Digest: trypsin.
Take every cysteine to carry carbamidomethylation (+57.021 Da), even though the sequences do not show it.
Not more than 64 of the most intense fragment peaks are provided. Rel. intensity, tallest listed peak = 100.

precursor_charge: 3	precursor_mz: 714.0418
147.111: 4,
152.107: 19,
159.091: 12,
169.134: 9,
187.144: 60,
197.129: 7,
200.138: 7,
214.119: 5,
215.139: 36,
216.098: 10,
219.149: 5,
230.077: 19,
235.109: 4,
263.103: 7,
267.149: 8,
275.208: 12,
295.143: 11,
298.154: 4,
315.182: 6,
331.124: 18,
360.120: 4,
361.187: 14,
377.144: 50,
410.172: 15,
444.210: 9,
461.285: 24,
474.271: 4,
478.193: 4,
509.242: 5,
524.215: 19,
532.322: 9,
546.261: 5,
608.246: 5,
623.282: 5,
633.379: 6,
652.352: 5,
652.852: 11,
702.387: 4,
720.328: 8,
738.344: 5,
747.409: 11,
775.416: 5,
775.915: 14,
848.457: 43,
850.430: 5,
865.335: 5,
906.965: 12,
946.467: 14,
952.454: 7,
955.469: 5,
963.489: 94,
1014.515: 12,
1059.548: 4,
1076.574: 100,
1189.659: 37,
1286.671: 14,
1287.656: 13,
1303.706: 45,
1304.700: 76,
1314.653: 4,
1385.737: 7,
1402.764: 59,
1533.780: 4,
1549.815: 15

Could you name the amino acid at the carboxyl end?
K = lysine.

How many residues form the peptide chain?
The peptide is 18 residues long.

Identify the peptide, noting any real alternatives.
1. LTNDFFVNLLDTNTAWKK [99%]

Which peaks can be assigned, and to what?
* 147.111 = y1 +K
* 275.208 = y2 +K
* 461.285 = y3 +W
* 532.322 = y4 +A
* 633.379 = y5 +T
* 747.409 = y6 +N
* 848.457 = y7 +T
* 963.489 = y8 +D
* 1076.574 = y9 +L
* 1189.659 = y10 +L
* 1303.706 = y11 +N
* 652.352 = y11(2+)
* 1402.764 = y12 +V
* 1549.815 = y13 +F
* 775.416 = y13(2+)
* 215.139 = b2 +LT
* 444.210 = b4 +ND
* 738.344 = b6 +FF
* 946.467 = y8-NH3
* 1059.548 = y9-NH3
* 1286.671 = y11-NH3
* 1385.737 = y12-NH3
* 197.129 = b2-H2O
* 720.328 = b6-H2O
* 187.144 = a2
* 214.119 = int. VN
* 216.098 = int. TN
* 230.077 = int. ND
* 235.109 = int. DF-CO
* 263.103 = int. DF
* 267.149 = int. FF-CO
* 295.143 = int. FF
* 315.182 = int. WK
* 331.124 = int. TND
* 361.187 = int. FVN
* 377.144 = int. NDF
* 410.172 = int. DFF
* 474.271 = int. FVNL
* 478.193 = int. TNDF
* 509.242 = int. DFFV
* 524.215 = int. NDFF
* 159.091 = W immonium

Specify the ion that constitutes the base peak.
m/z: 1076.574 | Ion: y9 | Description: the last 9 residues (LDTNTAWKK), charge 1+